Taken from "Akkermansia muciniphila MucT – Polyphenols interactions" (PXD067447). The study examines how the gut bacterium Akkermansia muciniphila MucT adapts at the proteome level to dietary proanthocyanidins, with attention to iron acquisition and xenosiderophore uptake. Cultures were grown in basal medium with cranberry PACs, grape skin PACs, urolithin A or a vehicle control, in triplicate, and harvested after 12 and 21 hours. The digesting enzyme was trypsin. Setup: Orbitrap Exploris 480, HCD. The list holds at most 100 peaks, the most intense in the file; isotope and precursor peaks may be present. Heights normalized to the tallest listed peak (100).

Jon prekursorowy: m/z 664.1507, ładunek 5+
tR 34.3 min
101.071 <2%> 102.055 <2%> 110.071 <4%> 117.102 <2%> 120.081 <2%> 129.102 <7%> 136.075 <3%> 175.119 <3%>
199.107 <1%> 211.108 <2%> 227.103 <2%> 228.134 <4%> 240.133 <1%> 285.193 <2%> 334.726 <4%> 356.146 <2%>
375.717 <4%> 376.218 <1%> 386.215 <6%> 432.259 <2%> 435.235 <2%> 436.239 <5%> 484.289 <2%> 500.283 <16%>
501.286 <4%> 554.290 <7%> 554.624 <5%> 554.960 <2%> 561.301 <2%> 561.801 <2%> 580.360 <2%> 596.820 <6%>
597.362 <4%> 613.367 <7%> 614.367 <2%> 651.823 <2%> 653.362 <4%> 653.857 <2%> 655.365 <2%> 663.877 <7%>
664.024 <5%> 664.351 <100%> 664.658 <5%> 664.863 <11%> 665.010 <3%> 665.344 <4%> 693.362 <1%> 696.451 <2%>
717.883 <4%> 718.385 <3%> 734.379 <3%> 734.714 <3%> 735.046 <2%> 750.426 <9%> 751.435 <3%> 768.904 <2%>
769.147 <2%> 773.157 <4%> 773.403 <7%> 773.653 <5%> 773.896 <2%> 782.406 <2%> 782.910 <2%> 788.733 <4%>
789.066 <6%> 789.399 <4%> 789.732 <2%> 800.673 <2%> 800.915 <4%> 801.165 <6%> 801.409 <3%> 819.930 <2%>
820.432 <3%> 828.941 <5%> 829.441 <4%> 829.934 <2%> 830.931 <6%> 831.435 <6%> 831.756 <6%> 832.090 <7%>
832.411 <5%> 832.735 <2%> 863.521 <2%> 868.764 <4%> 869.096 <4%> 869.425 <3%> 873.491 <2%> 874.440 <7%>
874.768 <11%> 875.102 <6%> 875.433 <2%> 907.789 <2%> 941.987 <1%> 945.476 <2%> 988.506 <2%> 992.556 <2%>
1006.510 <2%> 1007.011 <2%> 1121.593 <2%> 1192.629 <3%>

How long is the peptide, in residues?
The peptide is 28 residues long.

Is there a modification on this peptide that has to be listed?
Negative.

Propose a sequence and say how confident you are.
VQKQLVQEYGREPTPEEIAEEIHLPVER
Est. probability: 99%
Close rivals: -

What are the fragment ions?
101.071 -> Imm-Q, 102.055 -> Imm-E, 110.071 -> Imm-H, 136.075 -> Imm-Y, 175.119 -> y1, 199.107 -> PT internal, 211.108 -> b2-NH3, 227.103 -> EP internal, 228.134 -> b2, 356.146 -> PEE internal, 375.717 -> y6++, 376.218 -> y6++ M+1, 432.259 -> y7++, 484.289 -> b4, 500.283 -> y4, 501.286 -> y4 M+1, 554.290 -> y14+++, 554.624 -> y14+++ M+1, 554.960 -> y14+++ M+2, 561.301 -> y9++, 561.801 -> y9++ M+1, 596.820 -> y10++, 613.367 -> y5, 614.367 -> y5 M+1, 653.362 -> y11++, 717.883 -> y12++, 718.385 -> y12++ M+1, 734.379 -> y19+++, 734.714 -> y19+++ M+1, 735.046 -> y19+++ M+2, 750.426 -> y6, 751.435 -> y6 M+1, 773.403 -> y13-H2O++, 782.406 -> y13++, 782.910 -> y13++ M+1, 788.733 -> y20+++, 789.066 -> y20+++ M+1, 789.399 -> y20+++ M+2, 789.732 -> y20+++ M+3, 819.930 -> b14-H2O++, 820.432 -> b14-NH3++, 828.941 -> b14++, 829.441 -> b14++ M+1, 829.934 -> prec++++, 830.931 -> y14++, 831.435 -> y14++ M+1, 874.440 -> y22+++, 874.768 -> y22+++ M+1, 875.102 -> y22+++ M+2, 875.433 -> y22+++ M+3, 941.987 -> b16++, 992.556 -> y8, 1006.510 -> b17++, 1007.011 -> b17++ M+1, 1121.593 -> y9, 1192.629 -> y10

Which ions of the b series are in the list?
b2, b4, b14, b16 and b17.